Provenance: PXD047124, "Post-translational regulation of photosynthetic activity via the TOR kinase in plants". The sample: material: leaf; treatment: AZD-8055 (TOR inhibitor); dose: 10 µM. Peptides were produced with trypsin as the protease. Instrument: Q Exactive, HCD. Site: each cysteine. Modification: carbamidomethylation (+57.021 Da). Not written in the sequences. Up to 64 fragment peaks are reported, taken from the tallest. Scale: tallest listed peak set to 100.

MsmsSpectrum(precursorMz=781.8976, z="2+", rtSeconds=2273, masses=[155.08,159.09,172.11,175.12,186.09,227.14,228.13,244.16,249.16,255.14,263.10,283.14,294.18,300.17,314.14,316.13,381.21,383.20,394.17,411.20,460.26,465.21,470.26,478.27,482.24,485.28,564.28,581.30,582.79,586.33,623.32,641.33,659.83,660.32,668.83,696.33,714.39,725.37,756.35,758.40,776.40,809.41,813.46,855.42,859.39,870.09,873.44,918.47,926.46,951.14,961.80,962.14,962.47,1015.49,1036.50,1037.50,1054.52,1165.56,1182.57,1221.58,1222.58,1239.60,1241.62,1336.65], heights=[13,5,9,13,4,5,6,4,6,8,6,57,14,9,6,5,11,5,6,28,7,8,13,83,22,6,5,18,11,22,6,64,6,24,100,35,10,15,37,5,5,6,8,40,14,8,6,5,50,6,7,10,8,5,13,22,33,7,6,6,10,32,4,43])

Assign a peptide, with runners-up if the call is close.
{"(ac)-ALPGQQAVDYPSFK": "99%"}

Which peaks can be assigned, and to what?
mz,ion
155.08,int PG
186.09,int GQ
227.14,b(2)
283.14,int PGQ
294.18,y(2)
314.14,int GQQ
381.21,b(4)
411.20,int PGQQ
460.26,y(4)-H2O
478.27,y(4)
482.24,int PGQQA
581.30,int PGQQAV
582.79,y(10)-H2O++
623.32,y(5)-H2O
641.33,y(5)
659.83,y(12)-H2O++
660.32,y(12)-NH3++
668.83,y(12)++
725.37,y(13)++
756.35,y(6)
855.42,y(7)
926.46,y(8)
1036.50,y(9)-H2O
1037.50,y(9)-NH3
1054.52,y(9)
1165.56,b(11)-NH3
1182.57,b(11)
1221.58,y(11)-H2O
1222.58,y(11)-NH3
1239.60,y(11)
1336.65,y(12)

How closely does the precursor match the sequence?
The deviation from the calculated m/z of 781.8961 is +1.9 ppm.

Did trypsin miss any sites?
No missed cleavages.